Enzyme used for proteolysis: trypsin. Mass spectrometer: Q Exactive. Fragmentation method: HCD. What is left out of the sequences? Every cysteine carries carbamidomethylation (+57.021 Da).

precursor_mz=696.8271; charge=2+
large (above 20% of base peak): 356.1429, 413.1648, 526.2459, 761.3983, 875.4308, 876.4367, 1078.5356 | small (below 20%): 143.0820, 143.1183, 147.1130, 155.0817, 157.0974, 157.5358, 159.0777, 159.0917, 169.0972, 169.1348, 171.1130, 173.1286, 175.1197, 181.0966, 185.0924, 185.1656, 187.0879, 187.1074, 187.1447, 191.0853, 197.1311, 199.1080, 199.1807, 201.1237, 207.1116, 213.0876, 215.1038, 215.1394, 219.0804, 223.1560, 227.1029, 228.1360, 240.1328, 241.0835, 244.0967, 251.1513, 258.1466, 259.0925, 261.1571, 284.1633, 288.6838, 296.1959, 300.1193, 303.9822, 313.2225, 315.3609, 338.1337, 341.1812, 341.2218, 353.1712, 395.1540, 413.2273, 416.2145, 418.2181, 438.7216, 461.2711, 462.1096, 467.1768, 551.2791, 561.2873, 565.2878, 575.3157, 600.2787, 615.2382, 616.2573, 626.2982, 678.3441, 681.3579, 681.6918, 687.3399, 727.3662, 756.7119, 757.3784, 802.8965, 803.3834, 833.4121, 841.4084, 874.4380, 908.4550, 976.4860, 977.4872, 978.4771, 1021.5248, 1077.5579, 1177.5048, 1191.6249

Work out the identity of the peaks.
147.1130 y1
261.1571 y3
461.2711 y5
575.3157 y6
761.3983 y7
908.4550 y8
227.1029 b2
356.1429 b3
187.1074 y2-NH3
338.1337 b3-H2O
467.1768 b4-H2O
199.1080 a2
228.1360 int. LGG
240.1328 int. SLG-H2O
258.1466 int. SLG
159.0917 Imm-W

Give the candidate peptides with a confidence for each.
EPEEFWNSLGGK
Reliability: secure, 99%

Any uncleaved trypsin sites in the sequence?
Zero missed sites.

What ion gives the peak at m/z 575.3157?
m/z 575.3157 is identified as y6, representing the last 6 residues (NSLGGK), charge 1+.